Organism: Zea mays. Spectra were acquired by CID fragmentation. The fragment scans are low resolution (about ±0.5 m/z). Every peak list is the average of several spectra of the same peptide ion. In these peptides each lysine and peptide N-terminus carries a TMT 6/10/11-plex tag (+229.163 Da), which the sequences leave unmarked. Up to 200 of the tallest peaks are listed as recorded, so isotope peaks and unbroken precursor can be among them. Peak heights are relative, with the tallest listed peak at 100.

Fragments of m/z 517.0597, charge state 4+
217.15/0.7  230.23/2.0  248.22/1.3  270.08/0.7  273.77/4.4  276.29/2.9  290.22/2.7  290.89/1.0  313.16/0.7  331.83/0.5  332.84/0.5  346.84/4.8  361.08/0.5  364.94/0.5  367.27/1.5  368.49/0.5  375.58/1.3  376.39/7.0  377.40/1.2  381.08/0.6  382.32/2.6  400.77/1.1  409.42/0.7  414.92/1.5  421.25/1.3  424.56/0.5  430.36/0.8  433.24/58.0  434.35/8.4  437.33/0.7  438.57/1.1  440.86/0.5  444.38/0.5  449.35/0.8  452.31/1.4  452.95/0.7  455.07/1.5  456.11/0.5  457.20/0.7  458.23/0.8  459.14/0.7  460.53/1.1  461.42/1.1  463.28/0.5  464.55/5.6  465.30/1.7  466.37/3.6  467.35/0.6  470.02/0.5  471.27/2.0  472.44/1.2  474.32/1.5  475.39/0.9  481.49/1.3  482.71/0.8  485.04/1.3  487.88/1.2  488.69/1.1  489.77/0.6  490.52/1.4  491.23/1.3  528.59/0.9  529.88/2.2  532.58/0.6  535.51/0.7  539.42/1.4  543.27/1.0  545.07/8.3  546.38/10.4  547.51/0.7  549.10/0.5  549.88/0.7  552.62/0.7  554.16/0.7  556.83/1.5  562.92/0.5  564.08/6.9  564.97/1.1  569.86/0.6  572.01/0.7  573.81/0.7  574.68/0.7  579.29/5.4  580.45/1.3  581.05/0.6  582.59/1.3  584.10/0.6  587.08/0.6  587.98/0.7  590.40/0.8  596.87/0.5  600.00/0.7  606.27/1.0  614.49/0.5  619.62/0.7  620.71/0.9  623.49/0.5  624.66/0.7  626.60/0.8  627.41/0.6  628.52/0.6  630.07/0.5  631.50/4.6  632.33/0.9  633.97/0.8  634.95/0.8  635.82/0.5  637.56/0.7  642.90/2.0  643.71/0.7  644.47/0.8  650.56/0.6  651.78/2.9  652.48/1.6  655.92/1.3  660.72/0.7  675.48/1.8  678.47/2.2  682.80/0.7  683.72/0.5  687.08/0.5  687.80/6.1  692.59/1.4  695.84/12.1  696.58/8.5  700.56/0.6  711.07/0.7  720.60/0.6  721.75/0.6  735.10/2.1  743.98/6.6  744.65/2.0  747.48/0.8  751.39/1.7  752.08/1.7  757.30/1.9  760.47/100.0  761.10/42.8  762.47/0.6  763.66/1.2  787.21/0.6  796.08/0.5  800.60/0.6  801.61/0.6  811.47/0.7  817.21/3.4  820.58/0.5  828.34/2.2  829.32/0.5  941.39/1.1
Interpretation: HVLLAIRNDEELGK (confidence 0.99)
Elemental formula: C86[13C]8H159N23[15N]2O26
Calculated monoisotopic mass: 2064.2097 Da
Intensity explained: 58%
Bond coverage: 9 of 13
Identified fragments: 376.39 is y1, 433.24 is y2, 546.38 is y3, 273.77 is y3^2+, 651.78 is y9^2+, 743.98 is y11^2+, 466.37 is b2, 579.29 is b3, 290.22 is b3^2+, 346.84 is b4^2+, 382.32 is b5^2+, 631.50 is b9^2+, 695.84 is b10^2+, 760.47 is b11^2+, 817.21 is b12^2+, 545.07 is b12^3+, 678.47 is y10-H2O^2+, 735.10 is y11-H2O^2+, 377.40 is y1 iso1, 434.35 is y2 iso1, 467.35 is b2 iso1, 547.51 is y3 iso1, 580.45 is b3 iso1